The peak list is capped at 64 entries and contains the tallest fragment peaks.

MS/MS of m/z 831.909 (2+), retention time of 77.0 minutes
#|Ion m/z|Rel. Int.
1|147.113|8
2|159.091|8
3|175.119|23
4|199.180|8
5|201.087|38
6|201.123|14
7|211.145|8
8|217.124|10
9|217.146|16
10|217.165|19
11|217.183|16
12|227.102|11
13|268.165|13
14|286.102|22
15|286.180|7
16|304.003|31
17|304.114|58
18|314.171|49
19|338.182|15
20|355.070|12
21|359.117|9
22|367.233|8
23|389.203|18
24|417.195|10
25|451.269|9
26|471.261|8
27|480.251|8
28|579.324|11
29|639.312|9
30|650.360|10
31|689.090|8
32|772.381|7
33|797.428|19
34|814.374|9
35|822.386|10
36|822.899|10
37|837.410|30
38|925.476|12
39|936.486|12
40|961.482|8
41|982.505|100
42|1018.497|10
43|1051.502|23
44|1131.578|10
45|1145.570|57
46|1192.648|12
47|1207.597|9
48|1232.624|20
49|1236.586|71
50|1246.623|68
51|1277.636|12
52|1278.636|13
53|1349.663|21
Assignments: 175.119 = y1 +R, 338.182 = y2 +Y, 451.269 = y3 +L, 579.324 = y4 +Q, 650.360 = y5 +A, 797.428 = y6 +F, 982.505 = y8 +GQ, 1145.570 = y9 +Y, 1246.623 = y10 +T, 304.114 = b3 +TSD, 417.195 = b4 +I, 772.381 = y13-18^2+, 286.102 = b3-18, 389.203 = a4, 822.899 = precursor-18^2+
Suggested sequence: TSDITYGQFAQLYR, 0.99
PTMs: none
Elemental formula: C75H111N19O24
Theoretical neutral mass: 1661.8049 Da
Share of listed intensity explained: 42%
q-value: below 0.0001
Precursor neutral mass: 1661.803 Da
Stretches of unproven order: T1-D3, G7-Q8

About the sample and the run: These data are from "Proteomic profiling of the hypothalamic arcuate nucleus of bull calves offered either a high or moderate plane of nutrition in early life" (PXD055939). Species sampled: Bos taurus. Experimental condition: material: hypothalamic arcuate nucleus. Peptides were generated by digestion with trypsin. The mass spectrometer used was Q Exactive HF, with HCD as the fragmentation method.